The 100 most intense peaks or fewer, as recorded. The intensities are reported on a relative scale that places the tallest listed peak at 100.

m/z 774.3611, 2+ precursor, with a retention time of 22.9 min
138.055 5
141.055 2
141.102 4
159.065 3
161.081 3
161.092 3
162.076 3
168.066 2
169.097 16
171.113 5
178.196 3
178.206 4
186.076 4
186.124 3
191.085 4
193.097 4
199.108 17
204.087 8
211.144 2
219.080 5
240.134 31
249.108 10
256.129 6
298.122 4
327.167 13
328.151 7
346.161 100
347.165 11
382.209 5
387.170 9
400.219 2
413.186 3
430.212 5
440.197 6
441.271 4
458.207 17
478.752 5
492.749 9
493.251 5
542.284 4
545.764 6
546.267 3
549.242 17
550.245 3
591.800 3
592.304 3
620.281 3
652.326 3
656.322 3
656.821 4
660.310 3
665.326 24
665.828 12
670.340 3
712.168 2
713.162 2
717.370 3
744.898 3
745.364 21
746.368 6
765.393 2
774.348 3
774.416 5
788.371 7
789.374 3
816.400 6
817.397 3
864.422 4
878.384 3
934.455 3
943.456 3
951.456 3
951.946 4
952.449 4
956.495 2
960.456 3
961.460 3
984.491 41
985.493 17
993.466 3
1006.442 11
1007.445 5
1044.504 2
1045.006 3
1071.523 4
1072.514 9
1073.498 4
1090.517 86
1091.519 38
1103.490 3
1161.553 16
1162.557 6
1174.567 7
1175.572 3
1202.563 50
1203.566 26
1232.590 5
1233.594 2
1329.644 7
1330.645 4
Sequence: MSPAAPEGHQPVPTE
ID confidence: high
Modifications: none
Mass error: -0.6 ppm
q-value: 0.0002
Source protein: Uncharacterized protein (LOC112275855, A0A2K1IJK1)
Position in protein: 235-249
Species: Physcomitrium patens
Precursor neutral mass: 1546.708 Da
Identified fragments: 346.161 [y3], 1090.517 [y10], 1202.563 [b12], 1091.519 [y10 isotope], 240.134 [int PAA], 1203.566 [b12 isotope], 665.326 [y13^2+], 458.207 [b5], 199.108 [int PT], 549.242 [int PEGHQ], 1161.553 [y11], 169.097 [int PA], 327.167 [int SPAA], 665.828 [y13^2+ isotope], 1006.442 [b10], 347.165 [y3 isotope], 249.108 [y2], 387.170 [b4], 1072.514 [y10-H2O], 1329.644 [y13], 1174.567 [a12], 328.151 [y3-H2O], 1162.557 [y11 isotope], 440.197 [b5-H2O], 256.129 [int SPA], 545.764 [y10^2+], 219.080 [b2], 430.212 [a5], 1232.590 [y12], 171.113 [int PT-CO], 1007.445 [b10 isotope], 191.085 [a2], 656.821 [y13-H2O^2+ isotope], 141.102 [int PA-CO], 542.284 [y5], 1330.645 [y13 isotope], 298.122 [b3-H2O], 864.422 [y8], 1073.498 [y10-NH3], 670.340 [y6], 656.322 [y13-H2O^2+], 546.267 [y10^2+ isotope], 993.466 [y9], 1103.490 [b11], 550.245 [int PEGHQ isotope], 652.326 [y6-H2O], 1175.572 [a12 isotope], 878.384 [b9], 1233.594 [y12 isotope]

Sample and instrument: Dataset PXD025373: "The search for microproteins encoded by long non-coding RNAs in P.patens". Sample species: Physcomitrium patens. Sample details: material: gametophore; extract: endogenous peptides. Sample preparation did not include digestion with a protease. Measured on Q Exactive HF (HCD).